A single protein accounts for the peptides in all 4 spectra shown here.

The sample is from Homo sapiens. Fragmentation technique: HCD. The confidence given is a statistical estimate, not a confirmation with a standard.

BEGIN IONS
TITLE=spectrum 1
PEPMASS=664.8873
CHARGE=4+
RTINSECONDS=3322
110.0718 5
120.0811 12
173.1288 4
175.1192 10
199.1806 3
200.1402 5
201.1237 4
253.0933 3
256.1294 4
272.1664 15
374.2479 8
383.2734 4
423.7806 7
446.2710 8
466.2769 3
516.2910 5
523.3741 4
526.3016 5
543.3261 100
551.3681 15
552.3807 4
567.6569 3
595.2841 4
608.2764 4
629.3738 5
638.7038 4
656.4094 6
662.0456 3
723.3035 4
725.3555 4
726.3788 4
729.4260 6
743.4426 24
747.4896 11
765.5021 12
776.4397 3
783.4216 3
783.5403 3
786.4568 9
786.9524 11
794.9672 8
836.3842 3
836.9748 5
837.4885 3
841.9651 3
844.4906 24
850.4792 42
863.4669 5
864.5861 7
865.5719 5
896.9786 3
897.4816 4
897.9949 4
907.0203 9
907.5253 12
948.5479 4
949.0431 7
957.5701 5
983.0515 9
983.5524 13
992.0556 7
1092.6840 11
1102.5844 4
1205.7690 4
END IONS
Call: RLLPALTVLDIHDNQLTSLPSAIR (99%)
Labelled peaks:
y5 543.3261
b15^2 850.4792
y7 743.4426
y8 844.4906
b5 551.3681
y5^2 272.1664
b7 765.5021
b16^2 M+1 907.5253
b10 1092.6840
b14^2 M+1 786.9524
b7-H2O 747.4896
y1 175.1192
b14^2 786.4568
b16^2 907.0203
b7-H2O^2 374.2479
y4 446.2710
b18-H2O^2 992.0556
b8-H2O^2 423.7806
b17-NH3^2 949.0431
b13^2 729.4260
y6 656.4094
H immonium 110.0718
y9 957.5701
y5-NH3 526.3016
b3 383.2734
internal TV-CO 173.1288
y13^2 726.3788
b11 1205.7690
y16^2 M+1 897.4816
b17-H2O^2 948.5479
b17^3 638.7038
internal PSA 256.1294
internal TV 201.1237
a5 523.3741
b15-NH3^2 841.9651
internal HD 253.0933
y16^2 896.9786

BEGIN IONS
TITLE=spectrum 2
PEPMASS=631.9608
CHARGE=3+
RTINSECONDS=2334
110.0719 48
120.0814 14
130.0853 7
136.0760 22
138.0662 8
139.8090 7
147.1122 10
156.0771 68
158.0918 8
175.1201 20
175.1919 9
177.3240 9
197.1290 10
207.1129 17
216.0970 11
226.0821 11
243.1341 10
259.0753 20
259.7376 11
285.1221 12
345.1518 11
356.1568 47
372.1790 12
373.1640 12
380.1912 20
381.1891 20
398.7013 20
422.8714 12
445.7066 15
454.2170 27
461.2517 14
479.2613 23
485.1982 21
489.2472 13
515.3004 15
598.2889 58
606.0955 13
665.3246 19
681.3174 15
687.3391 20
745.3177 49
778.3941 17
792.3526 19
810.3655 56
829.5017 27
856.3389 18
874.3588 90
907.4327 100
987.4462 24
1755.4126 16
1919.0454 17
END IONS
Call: ELHVGENQIEM(ox)LEAEH (99%)
Labelled peaks:
b8 907.4327
y7 874.3588
y1 156.0771
y5 598.2889
y7-CH4SO 810.3655
y6 745.3177
H immonium 110.0719
y3 356.1568
b8^2 454.2170
y8 987.4462
b4 479.2613
y4 485.1982
b3 380.1912
b6 665.3246
b8-NH3^2 445.7066
y6-CH4SO 681.3174
b4-H2O 461.2517
y2 285.1221
y6^2 373.1640
b2 243.1341
y1-H2O 138.0662

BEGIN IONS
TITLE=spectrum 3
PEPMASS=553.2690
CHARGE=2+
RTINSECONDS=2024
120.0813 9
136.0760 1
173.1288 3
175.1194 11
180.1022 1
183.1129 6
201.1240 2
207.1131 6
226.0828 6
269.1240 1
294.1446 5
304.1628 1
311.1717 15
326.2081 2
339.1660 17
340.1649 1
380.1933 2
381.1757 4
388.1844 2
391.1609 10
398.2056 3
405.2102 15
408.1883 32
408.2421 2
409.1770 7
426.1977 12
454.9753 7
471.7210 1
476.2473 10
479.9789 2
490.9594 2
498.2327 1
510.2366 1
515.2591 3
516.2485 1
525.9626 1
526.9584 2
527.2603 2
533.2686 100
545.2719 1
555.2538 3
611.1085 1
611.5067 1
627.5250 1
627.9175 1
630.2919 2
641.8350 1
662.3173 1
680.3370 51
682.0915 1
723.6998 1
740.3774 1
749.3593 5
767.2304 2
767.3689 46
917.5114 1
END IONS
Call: (pyro)-QNLSFGATER (99%)
Labelled peaks:
y5 533.2686
y6 680.3370
y7 767.3689
b4-H2O 408.1883
b3 339.1660
y3 405.2102
a3 311.1717
b4 426.1977
y1 175.1194
y4 476.2473
F immonium 120.0813
b4-NH3 409.1770
b2 226.0828
internal LS-H2O 183.1129
y7-H2O 749.3593
y5-H2O 515.2591
a4 398.2056
b5-H2O 555.2538
internal LS-CO 173.1288
b6 630.2919
internal LS 201.1240
y3-NH3 388.1844
y2 304.1628

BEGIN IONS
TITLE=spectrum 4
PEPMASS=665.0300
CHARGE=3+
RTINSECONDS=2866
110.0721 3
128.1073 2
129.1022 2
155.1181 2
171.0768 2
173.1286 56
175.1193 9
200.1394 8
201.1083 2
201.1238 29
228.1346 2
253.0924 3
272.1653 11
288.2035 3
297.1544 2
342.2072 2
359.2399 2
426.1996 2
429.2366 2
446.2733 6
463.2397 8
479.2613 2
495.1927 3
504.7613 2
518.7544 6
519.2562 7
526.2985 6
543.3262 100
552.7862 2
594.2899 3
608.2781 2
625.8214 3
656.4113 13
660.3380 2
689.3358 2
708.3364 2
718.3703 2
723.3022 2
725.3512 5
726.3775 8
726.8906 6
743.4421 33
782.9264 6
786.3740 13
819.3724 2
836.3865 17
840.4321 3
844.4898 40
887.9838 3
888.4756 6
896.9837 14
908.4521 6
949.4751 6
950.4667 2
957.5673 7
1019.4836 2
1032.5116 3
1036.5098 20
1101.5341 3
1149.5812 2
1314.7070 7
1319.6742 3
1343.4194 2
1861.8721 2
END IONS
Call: TVLDIHDNQLTSLPSAIR (99%)
Labelled peaks:
y5 543.3262
a2 173.1286
y8 844.4898
y7 743.4421
b2 201.1238
b9 1036.5098
y16^2 896.9837
y6 656.4113
y5^2 272.1653
y1 175.1193
y13^2 726.3775
y12 1314.7070
y9 957.5673
b9^2 M+1 519.2562
y16-NH3^2 888.4756
b9^2 518.7544
y5-NH3 526.2985
y14^2 782.9264
y4 446.2733
b8 908.4521
b11^2 625.8214
b12-H2O 1319.6742
H immonium 110.0721
y2 288.2035
y15^2 840.4321
internal HDNQ 495.1927
internal HD 253.0924
y16-H2O^2 887.9838
b9-NH3 1019.4836
b4 429.2366
b12-H2O^2 660.3380
b10 1149.5812
internal LDIH 479.2613
y3 359.2399

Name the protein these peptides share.
Leucine-rich repeat-containing protein 40 (LRRC40, Q9H9A6).

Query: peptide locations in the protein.
QNLSFGATER (68-77), RLLPALTVLDIHDNQLTSLPSAIR (102-125), TVLDIHDNQLTSLPSAIR (108-125), ELHVGENQIEMLEAEH (269-284).

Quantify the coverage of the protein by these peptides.
Sequence coverage is 8% (50 of 602 residues).